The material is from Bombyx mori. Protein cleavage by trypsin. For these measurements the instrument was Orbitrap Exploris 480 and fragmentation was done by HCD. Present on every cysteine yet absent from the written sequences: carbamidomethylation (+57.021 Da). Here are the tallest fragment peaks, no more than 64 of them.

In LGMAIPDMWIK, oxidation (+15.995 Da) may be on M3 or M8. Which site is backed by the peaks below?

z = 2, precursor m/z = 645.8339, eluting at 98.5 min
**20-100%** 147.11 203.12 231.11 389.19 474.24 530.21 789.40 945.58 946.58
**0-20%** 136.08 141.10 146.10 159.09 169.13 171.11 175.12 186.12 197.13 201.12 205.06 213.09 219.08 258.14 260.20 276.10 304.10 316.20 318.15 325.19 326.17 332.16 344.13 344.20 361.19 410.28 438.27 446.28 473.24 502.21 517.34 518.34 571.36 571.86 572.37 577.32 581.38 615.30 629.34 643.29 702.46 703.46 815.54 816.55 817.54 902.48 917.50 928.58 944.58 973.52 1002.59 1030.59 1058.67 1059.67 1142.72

Looking at b3 at 318.15, b4 at 389.19 and y6 at 789.40, the match is with M3, not with M8. The site is M3: LGM[Oxidation]AIPDMWIK.

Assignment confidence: 99%
Peak assignments:
ion	m/z
y6	789.40
y1	147.11
b4	389.19
GM[Oxidation]A internal	276.10
b3	318.15
y2	260.20
PDM internal	344.13
PDMWI internal	643.29
y4	577.32
y8	973.52
a4	361.19
imm W	159.09
y7	902.48
y3	446.28
b2	171.11
b4-CH4SO	325.19
IPD internal	326.17
M[Oxidation]AI internal	332.16
b5-CH4SO	438.27